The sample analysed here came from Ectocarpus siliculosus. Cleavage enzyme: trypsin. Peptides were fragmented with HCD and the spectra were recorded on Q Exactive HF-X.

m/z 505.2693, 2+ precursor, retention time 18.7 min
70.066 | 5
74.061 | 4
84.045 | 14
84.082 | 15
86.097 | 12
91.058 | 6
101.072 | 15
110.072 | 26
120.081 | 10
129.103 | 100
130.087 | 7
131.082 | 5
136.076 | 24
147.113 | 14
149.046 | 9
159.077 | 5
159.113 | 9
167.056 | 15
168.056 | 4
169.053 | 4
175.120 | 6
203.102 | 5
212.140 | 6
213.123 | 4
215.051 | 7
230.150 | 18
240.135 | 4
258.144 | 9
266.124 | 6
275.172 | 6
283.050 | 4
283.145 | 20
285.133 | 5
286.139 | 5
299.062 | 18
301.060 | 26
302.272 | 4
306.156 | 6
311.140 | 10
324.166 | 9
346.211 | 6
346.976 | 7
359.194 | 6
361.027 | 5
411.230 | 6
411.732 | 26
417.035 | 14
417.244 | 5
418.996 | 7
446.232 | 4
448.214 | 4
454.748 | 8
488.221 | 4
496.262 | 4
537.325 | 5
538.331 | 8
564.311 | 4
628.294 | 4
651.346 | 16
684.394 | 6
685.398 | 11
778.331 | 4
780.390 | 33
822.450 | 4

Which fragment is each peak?
y1 +K at 147.113, y2 +Q at 275.172, y3 +A at 346.211, y4 +A at 417.244, y5 +F at 564.311, y6 +S at 651.346, y7 +E at 780.390, y8++ +K at 454.748, b2 +TK at 230.150, b3 +E at 359.194, b4 +S at 446.232, y1-H2O at 129.103, y1-NH3 at 130.087, y2-NH3 at 258.144, b2-H2O at 212.140, b2-NH3 at 213.123, a1 at 74.061, precursor-H2O++ at 496.262, imm. E-H2O at 84.045, imm. K-NH3 at 84.082, imm. Q at 101.072, imm. F at 120.081

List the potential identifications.
TKESFAAQK - 0.99

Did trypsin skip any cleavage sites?
Missed cleavage count: 1; located after K2.

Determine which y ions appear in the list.
y1, y2, y3, y4, y5, y6, y7 and y8.

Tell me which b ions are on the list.
b2, b3 and b4.